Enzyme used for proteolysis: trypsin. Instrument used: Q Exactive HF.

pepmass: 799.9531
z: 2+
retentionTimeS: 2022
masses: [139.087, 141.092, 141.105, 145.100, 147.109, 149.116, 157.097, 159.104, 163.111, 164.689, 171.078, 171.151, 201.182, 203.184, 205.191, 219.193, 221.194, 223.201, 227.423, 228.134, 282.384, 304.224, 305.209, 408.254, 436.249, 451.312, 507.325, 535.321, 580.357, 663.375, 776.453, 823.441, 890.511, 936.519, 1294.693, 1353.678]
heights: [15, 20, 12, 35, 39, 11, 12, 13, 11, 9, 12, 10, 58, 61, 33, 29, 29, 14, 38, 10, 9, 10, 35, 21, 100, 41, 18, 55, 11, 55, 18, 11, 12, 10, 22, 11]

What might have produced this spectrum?
* (itraq8)-MVQLNEEK(itraq8): 0.99

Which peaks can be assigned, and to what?
451.312 is y1 +K(itraq8), 580.357 is y2 +E, 823.441 is y4 +NE, 936.519 is y5 +L, 436.249 is b1 +(itraq8)-M, 535.321 is b2 +V, 663.375 is b3 +Q, 776.453 is b4 +L, 890.511 is b5 +N, 408.254 is a1, 507.325 is a2, 305.209 is intact tag

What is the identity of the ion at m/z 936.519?
That peak, m/z 936.519, is y5: the last 5 residues (LNEEK), charge 1+.

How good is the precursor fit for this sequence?
The computed m/z is 799.9552; the error is therefore -2.7 ppm.